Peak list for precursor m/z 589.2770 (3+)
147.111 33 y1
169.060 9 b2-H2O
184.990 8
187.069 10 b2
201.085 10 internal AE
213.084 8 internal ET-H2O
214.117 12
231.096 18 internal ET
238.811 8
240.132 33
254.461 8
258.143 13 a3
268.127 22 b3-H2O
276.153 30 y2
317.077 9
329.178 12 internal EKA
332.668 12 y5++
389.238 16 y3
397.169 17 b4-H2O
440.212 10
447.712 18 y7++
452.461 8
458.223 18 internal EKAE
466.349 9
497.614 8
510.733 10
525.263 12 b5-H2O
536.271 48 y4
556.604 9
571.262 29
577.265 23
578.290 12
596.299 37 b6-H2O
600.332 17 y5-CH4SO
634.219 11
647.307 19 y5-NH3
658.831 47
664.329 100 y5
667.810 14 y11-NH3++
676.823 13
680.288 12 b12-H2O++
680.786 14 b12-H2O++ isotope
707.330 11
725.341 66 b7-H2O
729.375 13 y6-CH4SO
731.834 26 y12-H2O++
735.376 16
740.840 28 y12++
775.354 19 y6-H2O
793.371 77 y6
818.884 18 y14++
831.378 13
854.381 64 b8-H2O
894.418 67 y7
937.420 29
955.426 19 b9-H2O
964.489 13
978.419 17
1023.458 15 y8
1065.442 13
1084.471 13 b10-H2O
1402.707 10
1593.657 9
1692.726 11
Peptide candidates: {"EGVEKAEETEQM(+15.99)IEK": "high, 99%"}
Elemental formula: C72H120N18O31S
Precursor error: +0.2 ppm
Intensity explained: 70%
Bond coverage: 11 of 14
Measured neutral mass: 1764.809 Da

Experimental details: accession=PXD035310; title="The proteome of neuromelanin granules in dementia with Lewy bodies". The biological source of the sample is Homo sapiens. Exploratory study of the proteome of neuromelanin granules and the surrounding substantia nigra tissue, isolated by laser microdissection from post-mortem brains of dementia with Lewy bodies cases and healthy controls. Global label-free data-dependent proteomics was validated by targeted parallel reaction monitoring. Peptides were produced with trypsin as the protease. MS/MS on Orbitrap Fusion Lumos, fragmentation by HCD.